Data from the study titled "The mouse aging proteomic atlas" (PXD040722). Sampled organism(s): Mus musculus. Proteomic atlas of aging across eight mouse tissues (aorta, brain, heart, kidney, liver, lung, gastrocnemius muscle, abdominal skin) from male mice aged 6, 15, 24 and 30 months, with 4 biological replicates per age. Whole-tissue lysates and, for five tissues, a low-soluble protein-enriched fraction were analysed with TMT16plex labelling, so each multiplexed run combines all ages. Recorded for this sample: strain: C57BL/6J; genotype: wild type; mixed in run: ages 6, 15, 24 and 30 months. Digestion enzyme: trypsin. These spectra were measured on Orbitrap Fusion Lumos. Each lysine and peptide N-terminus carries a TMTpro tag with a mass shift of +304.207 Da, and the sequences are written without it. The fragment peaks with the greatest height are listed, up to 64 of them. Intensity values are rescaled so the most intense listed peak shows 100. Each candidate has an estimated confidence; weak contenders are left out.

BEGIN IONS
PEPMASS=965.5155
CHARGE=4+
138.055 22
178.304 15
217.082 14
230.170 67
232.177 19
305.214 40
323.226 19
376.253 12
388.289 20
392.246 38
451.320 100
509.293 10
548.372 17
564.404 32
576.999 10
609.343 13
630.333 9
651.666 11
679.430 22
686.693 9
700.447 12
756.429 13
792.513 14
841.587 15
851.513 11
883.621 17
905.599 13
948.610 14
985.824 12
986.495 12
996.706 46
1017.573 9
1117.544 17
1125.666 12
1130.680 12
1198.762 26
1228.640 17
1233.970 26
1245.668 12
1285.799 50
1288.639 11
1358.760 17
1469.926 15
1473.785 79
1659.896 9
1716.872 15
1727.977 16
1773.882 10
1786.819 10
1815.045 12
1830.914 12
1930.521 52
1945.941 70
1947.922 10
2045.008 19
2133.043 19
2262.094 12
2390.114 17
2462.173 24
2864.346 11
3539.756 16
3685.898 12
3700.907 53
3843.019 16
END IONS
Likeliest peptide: SPQRPFPMIDENNDVSEEALSSDIKK [99%]
Formula: C149[13C]21H275N37[15N]6O55S; Explained intensity: 46%; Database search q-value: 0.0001; Stretches of unproven order: P2-F6, P7-M8, E11-N12, S16-E18, A19-L20, S22-D23
Ions assigned:
451.32,y1
1473.79,b10
1945.94,b14
1285.80,y6
996.71,y3
305.21,tag ion
392.25,b1
1198.76,y5
2045.01,b15
883.62,y2
1228.64,b8-NH3
2390.11,b18
1358.76,b9
1716.87,b12
1469.93,y8
217.08,int. SE
756.43,b4-NH3
1830.91,b13
1245.67,b8
1815.05,y11
509.29,b6 2+
1017.57,b6